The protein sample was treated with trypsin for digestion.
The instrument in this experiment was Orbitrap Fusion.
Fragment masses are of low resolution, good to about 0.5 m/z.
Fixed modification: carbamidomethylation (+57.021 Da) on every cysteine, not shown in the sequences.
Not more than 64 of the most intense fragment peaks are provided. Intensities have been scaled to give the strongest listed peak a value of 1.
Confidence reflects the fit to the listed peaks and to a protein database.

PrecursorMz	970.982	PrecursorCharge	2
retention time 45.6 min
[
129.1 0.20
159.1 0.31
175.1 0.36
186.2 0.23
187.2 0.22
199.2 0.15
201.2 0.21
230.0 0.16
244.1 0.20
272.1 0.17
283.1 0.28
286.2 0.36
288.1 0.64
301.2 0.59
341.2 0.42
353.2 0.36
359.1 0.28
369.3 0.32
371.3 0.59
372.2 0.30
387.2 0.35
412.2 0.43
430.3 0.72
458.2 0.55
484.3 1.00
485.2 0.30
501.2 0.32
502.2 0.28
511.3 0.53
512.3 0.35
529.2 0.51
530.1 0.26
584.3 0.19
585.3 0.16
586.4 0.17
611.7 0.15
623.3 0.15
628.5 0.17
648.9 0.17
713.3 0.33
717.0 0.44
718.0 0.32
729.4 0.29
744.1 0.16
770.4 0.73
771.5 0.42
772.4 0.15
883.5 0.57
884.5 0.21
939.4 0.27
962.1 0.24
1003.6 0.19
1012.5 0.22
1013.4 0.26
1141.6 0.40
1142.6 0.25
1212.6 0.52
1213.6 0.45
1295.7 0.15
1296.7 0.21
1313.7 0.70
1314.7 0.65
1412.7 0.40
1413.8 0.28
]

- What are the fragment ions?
  y3	371.3
y4	484.3
y7	713.3
y8	770.4
y9	883.5
y10	1012.5
y11	1141.6
y12	1212.6
y13	1313.7
y14	1412.7
b3	244.1
b4	301.2
b5	430.3
b6	529.2
b7	628.5
b8	729.4
y1-H2O	129.1
y13-H2O	1295.7
y13-NH3	1296.7
b4-H2O	283.1
b5-H2O	412.2
b6-H2O	511.3
prec-H2O^2	962.1
y4 iso1	485.2
y8 iso1	771.5
y9 iso1	884.5
y11 iso1	1142.6
y12 iso1	1213.6
y13 iso1	1314.7
y14 iso1	1413.8

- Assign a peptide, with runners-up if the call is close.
    AATGEVVTAEELGGGDLHSK (99%)

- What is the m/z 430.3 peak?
  The annotation at m/z 430.3 is b5, which stands for the first 5 residues (AATGE), charge 1+.

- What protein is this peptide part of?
  Carboxyl transferase domain protein (MSMEG_4717, A0R1D9), residues 207 to 226.

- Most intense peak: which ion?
  For m/z 484.3, the assignment is y4: the last 4 residues (LHSK), charge 1+.

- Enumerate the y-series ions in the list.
  y3, y4, y7, y8, y9, y10, y11, y12, y13 and y14.